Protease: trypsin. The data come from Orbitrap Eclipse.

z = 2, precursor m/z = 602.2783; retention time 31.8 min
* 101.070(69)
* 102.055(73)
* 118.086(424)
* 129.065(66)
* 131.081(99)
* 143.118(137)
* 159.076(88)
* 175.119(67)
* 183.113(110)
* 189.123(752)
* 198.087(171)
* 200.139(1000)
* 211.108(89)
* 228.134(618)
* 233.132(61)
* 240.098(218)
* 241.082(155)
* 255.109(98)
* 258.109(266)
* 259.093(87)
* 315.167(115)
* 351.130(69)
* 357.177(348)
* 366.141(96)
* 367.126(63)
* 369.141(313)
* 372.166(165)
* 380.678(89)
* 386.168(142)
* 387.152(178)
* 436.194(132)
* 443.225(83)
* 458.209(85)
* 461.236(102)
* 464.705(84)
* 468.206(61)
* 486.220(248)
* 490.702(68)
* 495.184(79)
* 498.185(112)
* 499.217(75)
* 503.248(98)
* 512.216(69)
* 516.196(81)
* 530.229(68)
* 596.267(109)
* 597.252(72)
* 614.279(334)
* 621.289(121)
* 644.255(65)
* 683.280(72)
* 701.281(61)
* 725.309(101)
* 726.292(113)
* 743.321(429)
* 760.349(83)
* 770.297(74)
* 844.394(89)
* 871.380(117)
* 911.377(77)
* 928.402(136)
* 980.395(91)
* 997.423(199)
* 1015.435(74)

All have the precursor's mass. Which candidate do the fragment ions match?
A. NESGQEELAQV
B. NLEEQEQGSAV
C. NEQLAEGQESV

The peptide is NLEEQEQGSAV (B). Matches (b and y ions) = 2 for A, 11 for B and 1 for C.

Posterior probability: 0.99
Peak labels:
| m/z | ion |
|---|---|
| 118.086 | y1 |
| 189.123 | y2 |
| 461.236 | y5 |
| 228.134 | b2 |
| 357.177 | b3 |
| 486.220 | b4 |
| 614.279 | b5 |
| 743.321 | b6 |
| 871.380 | b7 |
| 928.402 | b8 |
| 1015.435 | b9 |
| 315.167 | y4-H2O |
| 443.225 | y5-H2O |
| 211.108 | b2-NH3 |
| 468.206 | b4-H2O |
| 596.267 | b5-H2O |
| 597.252 | b5-NH3 |
| 725.309 | b6-H2O |
| 726.292 | b6-NH3 |
| 911.377 | b8-NH3 |
| 997.423 | b9-H2O |
| 200.139 | a2 |
| 131.081 | int(SA-CO) |
| 159.076 | int(SA) |
| 240.098 | int(EQ-H2O) |
| 241.082 | int(EE-H2O) |
| 258.109 | int(EQ) |
| 259.093 | int(EE) |
| 369.141 | int(EEQ-H2O) |
| 386.168 | int(QEQ) |
| 387.152 | int(EEQ) |
| 516.196 | int(EEQE) |
| 101.070 | Q immonium |
| 102.055 | E immonium |